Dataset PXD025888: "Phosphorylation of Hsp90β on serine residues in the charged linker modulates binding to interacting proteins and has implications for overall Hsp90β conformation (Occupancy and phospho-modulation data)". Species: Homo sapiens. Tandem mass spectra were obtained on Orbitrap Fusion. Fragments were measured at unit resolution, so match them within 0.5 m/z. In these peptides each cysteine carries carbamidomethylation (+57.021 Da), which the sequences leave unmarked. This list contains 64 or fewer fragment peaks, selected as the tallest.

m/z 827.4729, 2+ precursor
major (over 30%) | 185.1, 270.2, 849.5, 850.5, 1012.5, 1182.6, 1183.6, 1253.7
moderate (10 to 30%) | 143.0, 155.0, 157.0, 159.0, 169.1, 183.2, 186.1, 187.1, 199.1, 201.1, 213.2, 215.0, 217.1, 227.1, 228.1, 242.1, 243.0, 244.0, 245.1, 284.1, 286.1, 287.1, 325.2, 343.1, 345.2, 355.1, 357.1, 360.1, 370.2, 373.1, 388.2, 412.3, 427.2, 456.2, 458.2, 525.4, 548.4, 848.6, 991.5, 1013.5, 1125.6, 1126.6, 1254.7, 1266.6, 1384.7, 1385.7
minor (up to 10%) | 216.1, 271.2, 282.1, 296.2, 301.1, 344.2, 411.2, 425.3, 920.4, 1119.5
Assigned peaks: {"157.0": "b(2)", "185.1": "y(1)", "242.1": "a(3)", "270.2": "b(3)", "284.1": "y(2)", "373.1": "a(4)", "412.3": "y(3)", "425.3": "y(7)++", "525.4": "y(4)", "849.5": "y(7)", "850.5": "y(7) 13C", "1012.5": "y(8)", "1013.5": "y(8) 13C", "1125.6": "y(9)", "1126.6": "y(9) 13C", "1182.6": "y(10)", "1183.6": "y(10) 13C", "1253.7": "y(11)", "1254.7": "y(11) 13C", "1384.7": "y(12)", "1385.7": "y(12) 13C"}
Sequences that fit:
1) GVLMAGLYPNLIQVR(+10)	99%
PTMs: a heavy SILAC label on R15; Calculated mass: 1652.9312 Da; Mass error: +0.1 ppm; Matched intensity: 55%; Backbone bonds with an ion: 11 of 14; Species: Homo sapiens; Neutral mass: 1652.931 Da; Order taken from the database: G1-V2, P9-L11